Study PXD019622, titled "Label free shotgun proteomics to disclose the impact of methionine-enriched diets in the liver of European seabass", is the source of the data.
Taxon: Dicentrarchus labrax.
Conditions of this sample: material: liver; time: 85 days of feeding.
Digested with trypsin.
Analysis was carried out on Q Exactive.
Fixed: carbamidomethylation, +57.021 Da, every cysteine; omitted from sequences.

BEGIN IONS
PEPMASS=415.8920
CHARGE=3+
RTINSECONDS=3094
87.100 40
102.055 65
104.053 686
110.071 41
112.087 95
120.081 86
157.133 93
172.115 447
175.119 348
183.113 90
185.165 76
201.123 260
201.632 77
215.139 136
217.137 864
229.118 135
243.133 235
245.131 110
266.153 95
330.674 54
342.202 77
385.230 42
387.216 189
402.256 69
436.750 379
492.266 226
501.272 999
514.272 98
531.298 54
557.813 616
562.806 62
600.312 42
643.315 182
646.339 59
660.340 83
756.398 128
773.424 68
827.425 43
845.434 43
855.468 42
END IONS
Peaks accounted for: immonium E = 102.055, immonium M = 104.053, immonium R-NH3 = 112.087, y1 = 175.119, internal EV-CO = 201.123, y3 2+ = 201.632, internal LE-CO = 215.139, a2 = 217.137, internal EV = 229.118, internal LE = 243.133, b2 = 245.131, y4 2+ = 266.153, y5 2+ = 330.674, internal LEV = 342.202, y3-NH3 = 385.230, y6 2+ = 387.216, y3 = 402.256, y7 2+ = 436.750, y8-H2O 2+ = 492.266, y8 2+ = 501.272, y4-NH3 = 514.272, y4 = 531.298, y9 2+ = 557.813, y5-NH3 = 643.315, y5 = 660.340, y6-NH3 = 756.398, y6 = 773.424, y7-NH3 = 855.468
Peptide call: MLEVIEEARR
Confidence in the match: 0.99
Calculated monoisotopic mass: 1244.6547 Da | Mass error: -0.4 ppm | Explained intensity: 85% | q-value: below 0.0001 | From protein: Probable imidazolonepropionase (amdhd1, A0A8P4KDE5) | Residues: 169-178 | Protein's organism: Dicentrarchus labrax | Order taken from the database: A8-R9